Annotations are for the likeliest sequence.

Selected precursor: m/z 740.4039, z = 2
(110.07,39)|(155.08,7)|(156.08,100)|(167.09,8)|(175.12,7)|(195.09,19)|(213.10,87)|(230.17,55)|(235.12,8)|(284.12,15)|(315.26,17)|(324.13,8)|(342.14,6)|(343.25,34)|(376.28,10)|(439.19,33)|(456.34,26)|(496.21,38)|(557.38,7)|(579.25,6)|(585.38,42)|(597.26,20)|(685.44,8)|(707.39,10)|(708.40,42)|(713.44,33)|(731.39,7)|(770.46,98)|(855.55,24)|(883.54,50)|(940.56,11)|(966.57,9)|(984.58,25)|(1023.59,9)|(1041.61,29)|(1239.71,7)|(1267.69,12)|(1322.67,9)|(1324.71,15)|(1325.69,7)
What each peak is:
* 110.07 = imm(H)
* 155.08 = int. GP
* 156.08 = y_1
* 195.09 = y_2-H2O
* 213.10 = y_2
* 230.17 = cleaved tag
* 284.12 = int. GPE
* 315.26 = a_1
* 324.13 = y_3-H2O
* 342.14 = y_3
* 343.25 = b_1
* 439.19 = y_4
* 456.34 = b_2
* 496.21 = y_5
* 557.38 = a_3
* 579.25 = y_6-H2O
* 585.38 = b_3
* 597.26 = y_6
* 685.44 = a_4
* 713.44 = b_4
* 731.39 = precursor-H2O++
* 770.46 = b_5
* 855.55 = a_6
* 883.54 = b_6
* 966.57 = b_7-H2O
* 984.58 = b_7
* 1023.59 = b_8-H2O
* 1041.61 = b_8
* 1239.71 = a_10
* 1267.69 = b_10
* 1324.71 = b_11
Putative IDs:
1. [+229.1629]-LLEQGITGPEGH | confident, 99%
Molecular formula: C62[13C]4H107N16[15N]O21
Theoretical neutral mass: 1478.7932 Da
Error: +0.0 ppm
Matched intensity: 89%
Bonds covered: 11 of 11
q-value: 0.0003
Protein: Dihydropyrimidinase-related protein 4 (Dpysl4, O35098)
Species: Mus musculus
Measured neutral mass: 1478.793 Da
Termini: one end was not made by the enzyme
Stretches of unproven order: none

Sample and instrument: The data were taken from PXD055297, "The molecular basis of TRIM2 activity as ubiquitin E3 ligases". Species in the dataset: Homo sapiens and Mus musculus. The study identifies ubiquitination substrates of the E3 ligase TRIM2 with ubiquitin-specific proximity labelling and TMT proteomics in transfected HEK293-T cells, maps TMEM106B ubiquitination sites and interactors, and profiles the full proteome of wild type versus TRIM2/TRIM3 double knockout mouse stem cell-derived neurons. Proteins were proteolysed with trypsin. Which fragmentation method? HCD.